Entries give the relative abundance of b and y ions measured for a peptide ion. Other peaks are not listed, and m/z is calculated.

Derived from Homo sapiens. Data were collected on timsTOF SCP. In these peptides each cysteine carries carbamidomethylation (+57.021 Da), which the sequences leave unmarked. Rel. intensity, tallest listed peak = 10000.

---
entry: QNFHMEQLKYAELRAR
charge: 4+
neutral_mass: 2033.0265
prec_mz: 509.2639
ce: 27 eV
mz_values: [358.214,439.746,503.793,515.341,527.236,560.335,624.365,644.384,688.886,715.421,754.406,787.319,878.484]
intensity_values: [5444,5986,10000,3743,2722,2925,4421,1565,3130,3606,3264,3469,3877]
ion: ["y6(2+)","y7(2+)","y8(2+)","y4","b4","y9(2+)","y10(2+)","y5","y11(2+)","y6","y12(2+)","b6","y7"]

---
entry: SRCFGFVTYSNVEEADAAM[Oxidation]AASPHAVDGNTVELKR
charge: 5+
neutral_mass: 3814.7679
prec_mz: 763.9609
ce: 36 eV
mz_values: [244.140,303.214,304.634,373.232,404.171,416.298,478.226,516.278,545.341,551.240,603.274,608.261,644.409,660.296,669.860,709.830,718.386,755.329,761.902,797.421,832.939,854.398,859.500,906.457,916.521,941.976,955.445,977.494,1035.008,1118.509,1135.047,1201.654]
intensity_values: [3804,1656,4478,10000,3066,1288,4417,3374,3066,1533,2944,3435,4663,3005,3926,4846,2700,4294,6689,6074,5522,6196,9141,1533,3743,3066,3682,4233,4968,1411,552,1227]
ion: ["b2","y2","b5(2+)","y6(2+)","b3","y3","b8(2+)","y9(2+)","y4","b4","b10(2+)","b5","y5","b11(2+)","y12(2+)","b12(2+)","y13(2+)","b6","y14(2+)","y15(2+)","y16(2+)","b7","y7","y17(2+)","y8","y18(2+)","b8","y19(2+)","y20(2+)","b9","y22(2+)","y11"]

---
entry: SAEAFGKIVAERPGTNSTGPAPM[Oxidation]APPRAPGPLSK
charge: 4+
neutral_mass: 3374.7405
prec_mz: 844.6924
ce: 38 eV
mz_values: [234.145,288.119,347.229,359.156,444.282,501.303,506.225,510.303,545.822,598.356,667.866,669.393,691.341,703.385,707.378,757.902,858.439,903.493,922.547,937.474,1010.518,1021.519,1334.725]
intensity_values: [4963,4736,5415,5562,4211,3909,3760,10000,5039,1804,4211,3984,902,4211,6992,6089,4436,3232,3608,4661,4285,3008,5713]
ion: ["y2","b3","y3","b4","y4","y5","b5","y10(2+)","y11(2+)","y6","y13(2+)","y7","b7","y14(2+)","b14(2+)","b15(2+)","b17(2+)","b9","y9","b19(2+)","y21(2+)","b21(2+)","y13"]

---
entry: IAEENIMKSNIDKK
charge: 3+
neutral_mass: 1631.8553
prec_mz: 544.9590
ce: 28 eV
mz_values: [275.208,390.235,416.748,482.268,503.319,538.810,557.257,595.832,617.362,660.353,704.394,724.874,760.393,801.381,832.489,963.529,1016.508,1076.613,1190.656]
intensity_values: [6167,5864,10000,4060,3232,1504,1654,5186,4136,4661,7593,8945,5186,2856,2330,2256,1504,2330,2180]
ion: ["y2","y3","y7(2+)","y8(2+)","y4","y9(2+)","b5","y10(2+)","y5","y11(2+)","y6","y12(2+)","y13(2+)","b7","y7","y8","b9","y9","y10"]

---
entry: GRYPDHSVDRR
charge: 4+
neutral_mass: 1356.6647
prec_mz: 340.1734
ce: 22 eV
mz_values: [214.130,316.677,377.193,385.207,446.247,456.720,545.315,589.273,912.432]
intensity_values: [5107,9893,10000,6196,4565,5977,5542,4456,978]
ion: ["b2","y5(2+)","b3","y6(2+)","y3","b8(2+)","y4","b5","b8"]

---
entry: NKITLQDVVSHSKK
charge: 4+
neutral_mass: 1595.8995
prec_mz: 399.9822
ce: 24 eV
mz_values: [275.208,343.203,362.240,457.277,499.299,514.280,586.331,685.399,784.468,1482.864]
intensity_values: [4678,10000,2258,726,2903,2661,5405,3064,2097,726]
ion: ["y2","y6(2+)","y3","b4","y4","y9(2+)","y5","y6","y7","y13"]